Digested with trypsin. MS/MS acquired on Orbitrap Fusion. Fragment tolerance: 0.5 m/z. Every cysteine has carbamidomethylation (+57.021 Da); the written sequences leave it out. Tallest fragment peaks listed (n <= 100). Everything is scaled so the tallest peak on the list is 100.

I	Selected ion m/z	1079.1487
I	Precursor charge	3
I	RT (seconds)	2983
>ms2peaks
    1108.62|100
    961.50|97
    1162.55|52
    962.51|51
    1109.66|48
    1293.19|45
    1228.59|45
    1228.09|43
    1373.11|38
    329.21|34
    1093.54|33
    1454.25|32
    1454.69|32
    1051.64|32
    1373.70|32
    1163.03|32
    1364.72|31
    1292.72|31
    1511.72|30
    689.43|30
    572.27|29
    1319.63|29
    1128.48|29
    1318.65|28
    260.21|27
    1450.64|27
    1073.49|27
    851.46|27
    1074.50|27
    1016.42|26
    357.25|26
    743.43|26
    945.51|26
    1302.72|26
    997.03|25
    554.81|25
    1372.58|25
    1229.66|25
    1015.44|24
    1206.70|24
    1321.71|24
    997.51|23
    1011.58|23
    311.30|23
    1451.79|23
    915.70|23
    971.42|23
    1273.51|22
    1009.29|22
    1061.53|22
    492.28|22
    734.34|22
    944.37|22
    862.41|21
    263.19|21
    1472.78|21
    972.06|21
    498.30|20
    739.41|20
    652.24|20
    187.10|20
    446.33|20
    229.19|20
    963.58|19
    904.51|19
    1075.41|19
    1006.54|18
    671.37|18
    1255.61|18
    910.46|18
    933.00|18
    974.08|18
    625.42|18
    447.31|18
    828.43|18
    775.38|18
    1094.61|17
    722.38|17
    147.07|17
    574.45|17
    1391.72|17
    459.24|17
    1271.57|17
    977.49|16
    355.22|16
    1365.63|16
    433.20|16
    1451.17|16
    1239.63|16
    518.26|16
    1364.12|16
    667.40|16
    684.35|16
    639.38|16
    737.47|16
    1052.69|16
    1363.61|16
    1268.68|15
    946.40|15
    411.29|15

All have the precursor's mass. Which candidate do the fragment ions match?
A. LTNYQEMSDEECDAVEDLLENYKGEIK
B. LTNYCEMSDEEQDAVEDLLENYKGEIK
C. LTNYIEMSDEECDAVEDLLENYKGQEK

The answer is B. Totals of matched b and y ions: 15 for A, 21 for B and 9 for C.

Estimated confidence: 99%
Peak assignments:
- y1, 147.07
- y2, 260.21
- y4, 446.33
- y5, 574.45
- y6, 737.47
- y7, 851.46
- y9, 1093.54
- y10, 1206.70
- y11, 1321.71
- y12, 1450.64
- y17²⁺, 997.03
- y18²⁺, 1061.53
- y20²⁺, 1162.55
- y21²⁺, 1228.09
- y22²⁺, 1292.72
- y23³⁺, 915.70
- y24²⁺, 1454.25
- b3, 329.21
- b4, 492.28
- b5, 652.24
- b17²⁺, 1015.44
- b19²⁺, 1128.48
- b17-H2O²⁺, 1006.54
- a2, 187.10
- b11 or y23²⁺, 1372.58
- precursor-H2O³⁺, 1073.49
- y9+i, 1094.61